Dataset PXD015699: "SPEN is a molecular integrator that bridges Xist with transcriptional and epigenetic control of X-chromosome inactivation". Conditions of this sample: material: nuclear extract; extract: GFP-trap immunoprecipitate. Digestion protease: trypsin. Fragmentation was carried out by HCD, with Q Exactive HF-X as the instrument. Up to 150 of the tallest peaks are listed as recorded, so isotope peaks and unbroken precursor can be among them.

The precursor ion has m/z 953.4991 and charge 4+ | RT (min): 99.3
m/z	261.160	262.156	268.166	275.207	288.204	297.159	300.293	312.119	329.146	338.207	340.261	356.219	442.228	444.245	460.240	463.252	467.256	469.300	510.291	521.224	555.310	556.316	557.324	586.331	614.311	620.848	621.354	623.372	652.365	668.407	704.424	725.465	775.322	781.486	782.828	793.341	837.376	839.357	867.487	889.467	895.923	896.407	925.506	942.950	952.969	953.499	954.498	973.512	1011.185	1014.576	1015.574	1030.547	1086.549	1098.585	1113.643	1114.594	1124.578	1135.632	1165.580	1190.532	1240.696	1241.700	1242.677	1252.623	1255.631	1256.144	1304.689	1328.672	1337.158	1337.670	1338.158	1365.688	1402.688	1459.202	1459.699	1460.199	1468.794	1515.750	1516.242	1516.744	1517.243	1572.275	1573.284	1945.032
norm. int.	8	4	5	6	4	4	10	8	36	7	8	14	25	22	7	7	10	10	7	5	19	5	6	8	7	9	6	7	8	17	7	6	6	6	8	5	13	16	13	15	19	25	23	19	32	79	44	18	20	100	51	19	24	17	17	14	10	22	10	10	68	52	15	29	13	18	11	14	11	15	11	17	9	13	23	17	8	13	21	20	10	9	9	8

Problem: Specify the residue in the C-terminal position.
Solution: Lysine (K).

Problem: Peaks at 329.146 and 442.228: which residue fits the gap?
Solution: The interval measures 113.082 and matches leucine or isoleucine (L/I), residue mass 113.084.

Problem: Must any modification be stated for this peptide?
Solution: No reportable modification.

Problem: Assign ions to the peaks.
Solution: 275.207 -> y2+ +KK | 704.424 -> y7+ | 867.487 -> y8+ +Y | 1030.547 -> y9+ +Y | 1240.696 -> y11+ +PI | 620.848 -> y11++ | 1468.794 -> y13+ +DI | 1945.032 -> y17+ | 1098.585 -> y19++ +NH | 1255.631 -> y21++ +WQ | 1337.158 -> y22++ +Y | 1459.202 -> y24++ +DE | 1515.750 -> y25++ +L | 1572.275 -> y26++ +I | 329.146 -> b3+ +AQE | 442.228 -> b4+ +L | 555.310 -> b5+ +L | 668.407 -> b6+ +L | 781.486 -> b7+ +I | 1328.672 -> y22-NH3++ | 312.119 -> b3-NH3+ | 953.499 -> prec++++ | 469.300 -> int. ELLL | 521.224 -> int. LDEY | 556.316 -> b5+ isotope | 621.354 -> y11++ isotope | 1241.700 -> y11+ isotope | 1337.670 -> y22++ isotope | 1459.699 -> y24++ isotope | 1460.199 -> y24++ 2nd isotope | 1516.242 -> y25++ isotope | 1516.744 -> y25++ 2nd isotope | 1517.243 -> y25++ 3rd isotope

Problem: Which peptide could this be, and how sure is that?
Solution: AQELLLILDEYWQNHPELHDIPIYYASSLAKK 0.99